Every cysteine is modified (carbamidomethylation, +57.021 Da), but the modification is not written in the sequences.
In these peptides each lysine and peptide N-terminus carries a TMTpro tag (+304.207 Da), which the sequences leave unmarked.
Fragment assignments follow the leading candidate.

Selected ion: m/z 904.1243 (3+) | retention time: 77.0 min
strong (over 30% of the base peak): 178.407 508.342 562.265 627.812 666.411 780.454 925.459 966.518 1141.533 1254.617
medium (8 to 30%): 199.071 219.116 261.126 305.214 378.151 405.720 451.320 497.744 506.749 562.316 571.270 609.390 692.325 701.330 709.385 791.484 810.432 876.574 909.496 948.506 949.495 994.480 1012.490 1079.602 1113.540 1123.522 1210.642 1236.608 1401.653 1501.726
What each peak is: 451.32 (y1) | 508.34 (y2) | 609.39 (y3) | 666.41 (y4) | 780.45 (y5) | 909.50 (y6) | 966.52 (y7) | 1079.60 (y8) | 1210.64 (y9) | 562.32 (b3) | 709.39 (b4) | 810.43 (b5) | 925.46 (b6) | 1012.49 (b7) | 1141.53 (b8) | 1254.62 (b9) | 1401.65 (b10) | 948.51 (y7-H2O) | 949.50 (y7-NH3) | 994.48 (b7-H2O) | 1123.52 (b8-H2O) | 1236.61 (b9-H2O) | 1113.54 (a8) | 261.13 (int(IM[+15.9949])) | 378.15 (int(M[+15.9949]VM)) | 305.21 (tag ion)
Top hit: AGEFTDSEIM[+15.9949]VMLGENGTGK, secure
Molecular formula: C103[13C]14H190N24[15N]4O40S2
Calculated mass: 2709.3487 Da
Mass error: +0.9 ppm
Intensity explained: 68%
Organism: Homo sapiens
Specificity: one end was not made by the enzyme

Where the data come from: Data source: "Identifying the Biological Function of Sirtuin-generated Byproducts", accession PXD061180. This sample is of Homo sapiens origin. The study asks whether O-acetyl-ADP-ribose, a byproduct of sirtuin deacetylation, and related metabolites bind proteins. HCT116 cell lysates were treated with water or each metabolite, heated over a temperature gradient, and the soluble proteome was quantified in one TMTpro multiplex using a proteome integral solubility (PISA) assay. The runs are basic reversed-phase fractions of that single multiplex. Recorded for this sample: strain: HCT116; material: cell lysate; extract: soluble fraction after 48-58 °C heat gradient; multiplexed treatments: water control, O-acetyl-ADP-ribose, ADP-ribose, nicotinamide, NAD, AMP (1 mM each). Digestion was done with trypsin. The instrument was Orbitrap Fusion Lumos, and the fragmentation method was HCD.